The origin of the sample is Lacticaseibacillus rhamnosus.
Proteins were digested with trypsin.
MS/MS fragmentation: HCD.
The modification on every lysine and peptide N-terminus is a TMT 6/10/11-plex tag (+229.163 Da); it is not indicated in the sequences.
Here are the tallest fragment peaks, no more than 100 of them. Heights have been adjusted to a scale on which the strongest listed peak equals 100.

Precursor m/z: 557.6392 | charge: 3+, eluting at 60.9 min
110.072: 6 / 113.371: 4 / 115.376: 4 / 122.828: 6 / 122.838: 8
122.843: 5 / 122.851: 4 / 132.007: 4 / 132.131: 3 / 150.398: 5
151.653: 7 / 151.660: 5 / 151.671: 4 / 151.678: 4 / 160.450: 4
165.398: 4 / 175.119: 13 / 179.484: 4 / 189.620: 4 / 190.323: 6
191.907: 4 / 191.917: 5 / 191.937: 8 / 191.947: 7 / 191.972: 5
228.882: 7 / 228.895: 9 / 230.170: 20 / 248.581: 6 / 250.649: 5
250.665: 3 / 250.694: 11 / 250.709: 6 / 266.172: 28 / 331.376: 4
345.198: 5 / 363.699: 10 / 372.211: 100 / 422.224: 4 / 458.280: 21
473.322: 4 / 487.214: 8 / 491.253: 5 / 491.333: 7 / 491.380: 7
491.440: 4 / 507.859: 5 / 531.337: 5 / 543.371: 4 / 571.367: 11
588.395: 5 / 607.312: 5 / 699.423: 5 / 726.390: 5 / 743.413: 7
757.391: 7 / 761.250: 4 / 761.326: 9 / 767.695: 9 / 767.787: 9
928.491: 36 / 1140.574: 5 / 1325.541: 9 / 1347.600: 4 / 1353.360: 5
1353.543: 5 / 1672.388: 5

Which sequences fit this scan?
LDLQNDPDTVRR
P(correct): 99%

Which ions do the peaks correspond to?
y1 at 175.12, y4 at 531.34, y4(2+) at 266.17, y6 at 743.41, y6(2+) at 372.21, y10(2+) at 607.31, b2 at 458.28, b3 at 571.37, b4 at 699.42, b6 at 928.49, b8 at 1140.57, y6-NH3 at 726.39, y6-NH3(2+) at 363.70, a3 at 543.37, tag ion at 230.17

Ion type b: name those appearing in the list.
b2, b3, b4, b6 and b8.